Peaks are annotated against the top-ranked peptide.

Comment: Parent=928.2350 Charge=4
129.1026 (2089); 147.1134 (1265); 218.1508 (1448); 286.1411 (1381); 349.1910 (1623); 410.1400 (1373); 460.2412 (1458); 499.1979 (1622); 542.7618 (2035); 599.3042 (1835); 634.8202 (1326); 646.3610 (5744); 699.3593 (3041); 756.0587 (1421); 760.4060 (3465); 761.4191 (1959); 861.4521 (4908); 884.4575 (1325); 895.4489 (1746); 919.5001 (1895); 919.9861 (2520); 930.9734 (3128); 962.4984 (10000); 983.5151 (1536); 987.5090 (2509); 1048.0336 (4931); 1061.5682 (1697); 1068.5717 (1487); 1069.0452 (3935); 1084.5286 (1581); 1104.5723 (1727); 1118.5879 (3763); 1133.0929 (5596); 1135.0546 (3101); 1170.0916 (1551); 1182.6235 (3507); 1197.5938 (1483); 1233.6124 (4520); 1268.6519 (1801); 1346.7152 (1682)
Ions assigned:
147.1134	y(1) +K
218.1508	y(2) +A
349.1910	y(3) +M
646.3610	y(6) +PSL
760.4060	y(7) +N
861.4521	y(8) +T
962.4984	y(9) +T
1061.5682	y(10) +V
1118.5879	y(11) +G
1233.6124	y(12) +D
1346.7152	y(13) +L
1084.5286	b(9)
542.7618	b(9)(2+)
1197.5938	b(10) +L
599.3042	b(10)(2+)
1268.6519	b(11) +A
634.8202	b(11)(2+)
983.5151	b(17)(2+)
1048.0336	b(18)(2+) +E
1104.5723	b(19)(2+) +L
1133.0929	b(20)(2+) +G
1182.6235	b(21)(2+) +V
129.1026	y(1)-18
286.1411	internal LDG
Interpretation: M[Oxidation]KFFIDTANLAQIKEAQELGVLDGVTTNPSLMAK, probability 99%
Modified residues: oxidation on M1
Molecular formula: C164H269N41O52S2
Mass error: +0.1 ppm
Bonds covered: 18 of 33
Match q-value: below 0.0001
Protein match: Probable transaldolase (tal, F0R9Y7)
Position in protein: 1-34
Taxon: Cellulophaga lytica
Observed mass: 3708.911 Da
Order taken from the database: M1-N9, Q12-Q17, P29-L31

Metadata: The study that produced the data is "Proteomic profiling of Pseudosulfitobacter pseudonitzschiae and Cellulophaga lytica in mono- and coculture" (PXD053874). Species in the dataset: Cellulophaga lytica and Pseudosulfitobacter pseudonitzschiae. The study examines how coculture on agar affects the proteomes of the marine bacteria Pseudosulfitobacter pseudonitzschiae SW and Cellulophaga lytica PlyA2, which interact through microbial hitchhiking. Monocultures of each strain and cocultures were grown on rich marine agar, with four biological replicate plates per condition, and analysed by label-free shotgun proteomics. Proteins were cut into peptides with trypsin. Which instrument and fragmentation? Orbitrap Exploris 480 and HCD.